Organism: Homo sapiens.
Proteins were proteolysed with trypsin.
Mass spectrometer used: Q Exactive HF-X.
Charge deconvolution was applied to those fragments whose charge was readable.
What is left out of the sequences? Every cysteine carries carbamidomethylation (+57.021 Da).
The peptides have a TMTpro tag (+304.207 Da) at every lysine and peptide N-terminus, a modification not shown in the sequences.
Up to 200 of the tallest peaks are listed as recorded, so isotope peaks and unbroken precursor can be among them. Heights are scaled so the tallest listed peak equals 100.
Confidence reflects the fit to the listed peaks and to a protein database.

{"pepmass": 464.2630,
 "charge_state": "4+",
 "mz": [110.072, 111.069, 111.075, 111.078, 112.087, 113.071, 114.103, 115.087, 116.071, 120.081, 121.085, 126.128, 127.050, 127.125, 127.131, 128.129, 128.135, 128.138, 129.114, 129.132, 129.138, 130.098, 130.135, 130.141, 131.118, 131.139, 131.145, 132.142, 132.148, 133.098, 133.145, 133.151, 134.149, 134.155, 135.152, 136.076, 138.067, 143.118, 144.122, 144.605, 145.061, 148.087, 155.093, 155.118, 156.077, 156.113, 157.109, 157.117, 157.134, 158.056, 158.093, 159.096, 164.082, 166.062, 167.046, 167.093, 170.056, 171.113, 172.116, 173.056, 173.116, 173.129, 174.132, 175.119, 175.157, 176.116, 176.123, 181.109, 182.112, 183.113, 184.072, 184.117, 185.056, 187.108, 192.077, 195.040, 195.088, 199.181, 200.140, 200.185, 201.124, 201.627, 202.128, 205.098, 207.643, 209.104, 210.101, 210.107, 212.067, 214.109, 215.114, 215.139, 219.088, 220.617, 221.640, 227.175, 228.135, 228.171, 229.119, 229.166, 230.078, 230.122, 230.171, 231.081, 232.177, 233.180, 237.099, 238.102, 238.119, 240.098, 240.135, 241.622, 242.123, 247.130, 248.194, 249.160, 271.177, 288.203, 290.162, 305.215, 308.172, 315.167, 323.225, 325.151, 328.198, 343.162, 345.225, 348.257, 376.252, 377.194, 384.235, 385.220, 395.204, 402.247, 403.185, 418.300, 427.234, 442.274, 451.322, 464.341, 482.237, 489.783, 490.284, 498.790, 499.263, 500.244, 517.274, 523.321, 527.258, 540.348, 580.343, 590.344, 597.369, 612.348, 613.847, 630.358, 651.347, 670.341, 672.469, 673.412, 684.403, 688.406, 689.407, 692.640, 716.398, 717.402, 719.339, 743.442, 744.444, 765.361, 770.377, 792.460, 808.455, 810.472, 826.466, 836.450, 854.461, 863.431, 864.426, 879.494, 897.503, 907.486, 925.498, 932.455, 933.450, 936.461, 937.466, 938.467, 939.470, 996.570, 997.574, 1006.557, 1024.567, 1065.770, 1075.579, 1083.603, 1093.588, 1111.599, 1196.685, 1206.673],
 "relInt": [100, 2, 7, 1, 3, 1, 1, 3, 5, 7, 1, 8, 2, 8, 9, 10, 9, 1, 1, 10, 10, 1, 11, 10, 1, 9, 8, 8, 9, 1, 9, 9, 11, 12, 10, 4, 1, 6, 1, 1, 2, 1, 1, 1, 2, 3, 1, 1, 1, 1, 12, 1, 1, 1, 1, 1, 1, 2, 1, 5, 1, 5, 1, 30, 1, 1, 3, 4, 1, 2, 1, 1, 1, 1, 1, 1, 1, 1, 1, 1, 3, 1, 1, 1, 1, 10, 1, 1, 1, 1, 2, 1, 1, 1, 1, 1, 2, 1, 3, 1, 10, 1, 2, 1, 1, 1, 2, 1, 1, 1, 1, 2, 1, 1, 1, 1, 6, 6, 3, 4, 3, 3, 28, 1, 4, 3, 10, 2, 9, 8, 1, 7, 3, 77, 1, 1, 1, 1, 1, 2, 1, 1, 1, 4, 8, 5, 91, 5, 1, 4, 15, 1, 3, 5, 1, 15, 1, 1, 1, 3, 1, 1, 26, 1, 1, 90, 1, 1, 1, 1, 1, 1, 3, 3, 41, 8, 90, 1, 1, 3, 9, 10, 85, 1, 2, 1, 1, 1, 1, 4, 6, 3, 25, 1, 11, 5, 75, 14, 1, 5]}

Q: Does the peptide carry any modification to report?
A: No modification to report.

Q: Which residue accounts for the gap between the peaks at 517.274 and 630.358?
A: It works out to 113.084, which fits leucine or isoleucine (L/I) (residue mass 113.084).

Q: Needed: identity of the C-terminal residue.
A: Arginine (R)

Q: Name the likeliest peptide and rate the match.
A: AFGHHAVSLLDGGLR, secure, 99%

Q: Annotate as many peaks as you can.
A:
* 110.07 = immonium H
* 111.08 = immonium H 13C
* 112.09 = immonium R-NH3
* 120.08 = immonium F
* 121.09 = immonium F 13C
* 126.13 = tag reporter
* 127.13 = tag reporter
* 127.13 = tag reporter
* 128.13 = tag reporter
* 128.14 = tag reporter
* 128.14 = tag reporter
* 129.11 = immonium R
* 129.13 = tag reporter
* 129.14 = tag reporter
* 130.14 = tag reporter
* 130.14 = tag reporter
* 131.14 = tag reporter
* 131.15 = tag reporter
* 132.14 = tag reporter
* 132.15 = tag reporter
* 133.15 = tag reporter
* 133.15 = tag reporter
* 134.15 = tag reporter
* 134.16 = tag reporter
* 135.15 = tag reporter
* 143.12 = int. AV-CO
* 144.12 = int. AV-CO 13C
* 144.61 = y2²⁺
* 145.06 = int. DG-CO
* 157.11 = y1-H2O
* 158.09 = y1-NH3
* 159.10 = y1-NH3 13C
* 167.09 = int. GH-CO
* 171.11 = int. AV
* 172.12 = int. AV 13C
* 173.06 = int. DG
* 173.12 = y3²⁺
* 173.13 = int. SL-CO
* 174.13 = int. SL-CO 13C
* 175.12 = y1
* 176.12 = y1 13C
* 181.11 = int. HA-CO
* 182.11 = int. HA-CO 13C
* 183.11 = int. SL-H2O
* 184.12 = int. SL-H2O 13C
* 187.11 = int. VS
* 195.09 = int. GH
* 199.18 = int. LL-CO
* 200.19 = int. LL-CO 13C
* 201.12 = int. SL
* 202.13 = int. SL 13C
* 205.10 = int. FG
* 209.10 = int. HA
* 210.11 = int. HA 13C
* 227.18 = int. LL
* 228.14 = int. GGL
* 229.12 = int. LD
* 230.08 = int. DGG
* 230.12 = int. LD 13C
* 231.08 = int. DGG 13C
* 271.18 = y2-NH3
* 288.20 = y2
* 305.22 = tag ion
* 308.17 = int. HAV
* 328.20 = y3-NH3
* 343.16 = int. LDGG
* 345.23 = y3
* 348.26 = a1
* 376.25 = b1
* 384.24 = y4-H2O
* 385.22 = y4-NH3
* 395.20 = int. HAVS
* 402.25 = y4
* 403.19 = int. GHHA
* 499.26 = y5-H2O
* 500.24 = y5-NH3
* 517.27 = y5
* 523.32 = b2
* 580.34 = b3
* 612.35 = y6-H2O
* 630.36 = y6
* 689.41 = a4
* 717.40 = b4
* 743.44 = y7
* 826.47 = a5
* 836.45 = b5-H2O
* 854.46 = b5
* 897.50 = a6
* 907.49 = b6-H2O
* 925.50 = b6
* 996.57 = a7
* 1006.56 = b7-H2O
* 1024.57 = b7
* 1083.60 = a8
* 1093.59 = b8-H2O
* 1111.60 = b8
* 1206.67 = b9-H2O

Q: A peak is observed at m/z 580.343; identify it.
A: m/z: 580.343 | Ion: b3 | Description: the first 3 residues (AFG), charge 1+

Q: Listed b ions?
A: b1, b2, b3, b4, b5, b6, b7 and b8.

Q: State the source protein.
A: 3-mercaptopyruvate sulfurtransferase (MPST, P25325), residues 119 to 133.

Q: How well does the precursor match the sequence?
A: The calculated value is m/z 464.2631, and the resulting error is -0.2 ppm.